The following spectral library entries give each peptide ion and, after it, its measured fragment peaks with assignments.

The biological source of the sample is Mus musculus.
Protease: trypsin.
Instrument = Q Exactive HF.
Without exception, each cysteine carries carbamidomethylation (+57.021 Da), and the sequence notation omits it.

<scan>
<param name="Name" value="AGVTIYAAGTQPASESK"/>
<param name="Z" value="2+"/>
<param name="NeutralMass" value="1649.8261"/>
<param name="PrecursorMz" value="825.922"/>
<mzs>129.102 130.086 136.076 147.113 169.098 169.133 175.119 183.113 187.144 197.129 201.123 212.103 215.139 228.135 230.113 234.145 235.108 240.134 256.129 296.198 311.172 325.187 329.182 337.186 345.177 367.163 375.165 379.235 385.172 396.265 414.272 424.257 429.212 431.229 446.203 447.226 450.218 454.193 472.208 488.252 502.265 503.232 521.257 535.247 549.807 559.292 574.260 587.318 592.276 600.301 601.419 618.310 630.326 649.299 653.296 728.357 729.341 746.370 760.354 777.389 816.873 835.478 847.421 865.387 886.427 904.438 957.461 975.473 1046.514 1154.092 1209.581 1296.920</mzs>
<intensities>145 56 171 72 66 57 52 131 178 109 103 82 169 176 64 138 72 150 206 113 564 130 217 41 46 79 40 64 129 131 62 125 71 46 46 35 197 52 64 33 24 18 29 25 16 75 30 28 24 137 15 999 17 20 24 39 106 35 19 189 16 27 30 16 34 217 54 216 135 21 151 16</intensities>
<ion>"y1-H2O" "y1-NH3" "immonium Y" "y1" "internal PA" "" "" "internal VT-H2O" "internal TI-CO" "internal TI-H2O" "internal VT" "internal TQ-H2O" "internal TI" "b3" "internal TQ" "y2" "internal YA" "" "internal PAS" "" "b4-H2O" "" "b4" "" "y3-H2O" "" "" "" "internal PASE" "" "" "b5-H2O" "" "" "" "" "y4" "" "internal PASES" "" "" "" "y5" "" "" "" "" "b6-H2O" "" "y6-H2O" "" "y6" "" "" "" "y7-H2O" "y7-NH3" "y7" "" "" "" "" "y8" "" "y9-H2O" "y9" "y10-H2O" "y10" "y11" "" "y12" ""</ion>
</scan>
Confidence in the match: confident

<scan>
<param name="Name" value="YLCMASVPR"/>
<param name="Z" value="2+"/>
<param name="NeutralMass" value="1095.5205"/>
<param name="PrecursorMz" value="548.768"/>
<mzs>110.072 120.081 129.102 133.043 133.061 136.076 147.113 175.119 198.185 204.098 215.139 249.160 255.145 264.083 272.172 274.121 277.154 279.135 292.078 302.149 303.178 314.098 346.176 354.213 360.156 361.185 363.116 371.240 374.171 402.181 405.107 431.153 432.136 437.186 450.148 458.272 489.278 490.224 491.229 529.310 531.205 532.264 536.210 545.304 595.304 600.325 605.257 606.255 618.324 660.349 664.328 683.388 718.348 719.343 729.365 803.352 817.399 818.410 820.381 887.134 933.466</mzs>
<intensities>73 188 141 202 125 999 72 219 78 35 38 680 288 79 134 67 166 44 73 18 18 46 46 18 17 27 81 45 18 19 62 183 65 45 28 173 34 34 61 327 17 24 12 14 35 14 20 34 51 391 15 20 15 64 14 19 25 82 551 14 45</intensities>
<ion>"" "" "" "immonium C(cam)" "" "immonium Y" "" "y1" "" "" "" "a2" "y2-NH3" "internal CM-CO" "y2" "internal LC" "b2" "" "internal CM" "" "" "" "" "y3-NH3" "" "" "internal CMA" "y3" "" "y7-NH3 2+" "" "" "" "b3" "internal CMAS" "y4" "" "" "" "y5" "" "" "" "" "" "" "" "" "" "y6" "" "" "" "" "" "y7-NH3" "" "" "y7" "" "y8"</ion>
</scan>
Confidence in the match: confident

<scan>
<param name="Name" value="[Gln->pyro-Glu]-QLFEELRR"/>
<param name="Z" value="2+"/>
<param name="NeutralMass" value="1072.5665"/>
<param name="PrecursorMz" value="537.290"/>
<mzs>112.087 120.081 129.066 129.102 130.086 147.113 157.061 174.087 175.119 197.129 202.082 217.080 217.099 221.128 225.123 249.123 253.165 276.171 277.118 294.181 314.193 318.144 328.129 330.166 331.224 344.196 346.139 351.698 364.152 372.192 406.161 407.265 407.717 417.245 427.277 444.302 444.304 447.189 449.241 477.233 501.234 513.313 516.278 528.280 531.327 546.288 555.334 556.321 573.345 623.342 630.272 642.360 650.327 660.367 667.351 675.347 685.361 693.358 702.389 770.408 789.416 832.430 849.456 871.455 899.461 917.470 945.344 995.060 1066.684 1073.574 1078.735</mzs>
<intensities>75 908 51 78 61 104 79 97 304 153 68 83 26 37 42 96 27 28 151 196 49 30 19 91 27 35 77 26 42 103 43 57 19 22 130 22 170 29 16 23 18 39 17 49 29 21 44 195 168 164 15 48 12 22 83 18 181 14 17 88 16 42 70 64 29 135 13 13 14 999 14</intensities>
<ion>"immonium R-NH3" "immonium F" "" "" "" "" "" "" "y1" "a2" "" "" "" "" "b2" "internal FE-CO" "" "" "internal FE" "" "y2-NH3" "" "" "" "y2" "a3" "" "y5 2+" "" "b3" "internal FEE" "" "" "" "y3-NH3" "" "y3" "" "" "" "b4" "" "" "precursor-H2O 2+" "" "" "y4-H2O" "y4-NH3" "y4" "" "b5" "" "" "" "" "" "y5-NH3" "" "y5" "" "" "y6-NH3" "y6" "" "b7" "" "" "" "" "precursor" ""</ion>
</scan>
Confidence in the match: confident

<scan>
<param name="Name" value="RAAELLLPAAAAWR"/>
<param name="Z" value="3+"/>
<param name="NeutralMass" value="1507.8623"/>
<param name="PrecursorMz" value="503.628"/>
<mzs>110.072 120.081 129.102 136.076 141.102 147.113 159.092 169.097 175.119 197.165 207.112 211.144 223.155 227.114 240.134 251.151 258.123 263.138 283.174 299.178 311.171 327.145 331.176 344.169 349.187 354.214 359.028 361.198 382.208 389.182 400.230 411.196 415.203 420.225 428.225 432.236 442.251 481.205 495.238 496.292 513.315 524.287 539.305 540.321 541.309 557.287 562.264 567.293 574.309 609.373 626.398 633.300 637.367 645.346 651.349 653.408 654.393 655.282 672.443 722.454 724.386 725.374 739.482 742.399 746.396 763.413 764.418 767.479 855.483</mzs>
<intensities>101 176 75 98 188 60 81 179 173 137 35 29 93 29 171 35 41 46 32 39 116 26 34 105 20 46 52 38 85 56 40 46 31 15 327 82 14 22 18 19 124 61 28 60 577 12 21 56 473 47 573 21 29 498 28 16 825 17 15 11 13 33 434 999 28 16 24 250 25</intensities>
<ion>"" "" "" "" "internal PA-CO" "" "immonium W" "internal PA" "y1" "" "" "internal LP" "" "" "internal PAA" "" "internal AW" "" "" "" "internal PAAA" "" "" "y2-NH3" "" "" "" "y2" "internal PAAAA" "" "a4" "b4-NH3" "" "" "b4" "y3" "" "" "" "" "a5" "b5-NH3" "" "" "b5" "y5-NH3" "" "" "y5" "" "a6" "" "b6-NH3" "y6" "" "" "b6" "" "" "" "" "y7-NH3" "a7" "y7" "" "" "" "b7" "y8"</ion>
</scan>
Confidence in the match: confident